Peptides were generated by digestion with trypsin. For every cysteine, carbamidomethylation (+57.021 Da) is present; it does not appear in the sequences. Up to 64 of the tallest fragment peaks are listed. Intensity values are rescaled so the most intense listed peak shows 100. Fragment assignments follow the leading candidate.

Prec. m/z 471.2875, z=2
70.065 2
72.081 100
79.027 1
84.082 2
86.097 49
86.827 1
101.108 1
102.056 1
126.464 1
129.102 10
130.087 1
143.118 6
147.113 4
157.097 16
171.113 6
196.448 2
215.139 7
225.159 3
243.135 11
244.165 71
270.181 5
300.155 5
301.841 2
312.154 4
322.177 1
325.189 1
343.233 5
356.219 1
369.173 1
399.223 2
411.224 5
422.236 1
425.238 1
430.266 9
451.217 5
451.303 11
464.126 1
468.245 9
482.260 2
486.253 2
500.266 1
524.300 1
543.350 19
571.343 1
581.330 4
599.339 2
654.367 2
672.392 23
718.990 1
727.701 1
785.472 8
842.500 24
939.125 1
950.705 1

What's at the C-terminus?
That is lysine (K).

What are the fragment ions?
147.113: y1 +K
244.165: y2 +P
343.233: y3 +V
430.266: y4 +S
543.350: y5 +L
672.392: y6 +E
785.472: y7 +L
842.500: y8 +G
157.097: b2 +VG
270.181: b3 +L
399.223: b4 +E
599.339: b6 +LS
130.087: y1-NH3
581.330: b6-H2O
129.102: a2
571.343: a6
143.118: int(GL-CO)
171.113: int(GL)
215.139: int(LE-CO)
243.135: int(LE)
300.155: int(GLE)
356.219: int(LEL)
70.065: P immonium
72.081: V immonium
84.082: K-NH3 immonium
86.097: L/I immonium
101.108: K immonium
102.056: E immonium

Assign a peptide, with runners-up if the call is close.
VGLELSVPK (prob. 99%)

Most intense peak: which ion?
Peak at m/z 72.081, assigned V immonium: the immonium ion of valine.